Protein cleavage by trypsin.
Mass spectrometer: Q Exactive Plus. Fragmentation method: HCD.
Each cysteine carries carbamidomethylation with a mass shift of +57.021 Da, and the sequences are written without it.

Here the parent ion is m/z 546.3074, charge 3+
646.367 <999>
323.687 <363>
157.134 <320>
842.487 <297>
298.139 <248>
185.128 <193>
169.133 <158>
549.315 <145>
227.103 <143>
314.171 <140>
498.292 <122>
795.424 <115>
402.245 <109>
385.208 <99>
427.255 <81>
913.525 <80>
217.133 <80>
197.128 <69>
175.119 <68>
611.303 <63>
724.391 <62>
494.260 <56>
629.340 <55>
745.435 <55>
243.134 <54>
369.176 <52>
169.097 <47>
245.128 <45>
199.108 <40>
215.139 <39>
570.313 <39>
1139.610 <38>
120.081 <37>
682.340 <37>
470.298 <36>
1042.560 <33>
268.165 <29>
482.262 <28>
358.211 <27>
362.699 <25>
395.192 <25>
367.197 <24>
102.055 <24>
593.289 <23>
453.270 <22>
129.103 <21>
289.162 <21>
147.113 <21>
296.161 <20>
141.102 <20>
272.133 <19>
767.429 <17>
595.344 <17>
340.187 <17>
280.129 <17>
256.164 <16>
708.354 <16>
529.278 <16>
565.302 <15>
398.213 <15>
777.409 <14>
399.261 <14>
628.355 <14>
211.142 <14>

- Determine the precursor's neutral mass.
  Subtract 1.00728 from the m/z and multiply the result by 3: 1635.900 Da.

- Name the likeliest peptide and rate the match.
  AIELAPEAPVPFLNR - very strong, 99%

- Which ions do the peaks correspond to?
  646.367 y5
323.687 y5++
157.134 a2
842.487 y7
298.139 int(APE)
185.128 b2
169.133 int(PV-CO)
549.315 y4
227.103 int(PE)
314.171 b3
498.292 b5
795.424 b8
402.245 y3
427.255 b4
913.525 y8
217.133 int(PF-CO)
197.128 int(PV)
175.119 y1
724.391 b7
494.260 int(PEAPV)
629.340 y5-NH3
745.435 y6
243.134 int(IE)
369.176 int(APEA)
169.097 int(AP)
245.128 int(PF)
199.108 int(PE-CO)
215.139 int(IE-CO)
570.313 y10++
1139.610 y10
120.081 imm F
470.298 a5
1042.560 y9
268.165 int(APV)
358.211 int(PFL)
395.192 int(PEAP)
102.055 imm E
289.162 y2
296.161 b3-H2O
141.102 int(AP-CO)
272.133 y2-NH3
767.429 a8
595.344 b6
280.129 int(APE-H2O)
777.409 b8-H2O
399.261 a4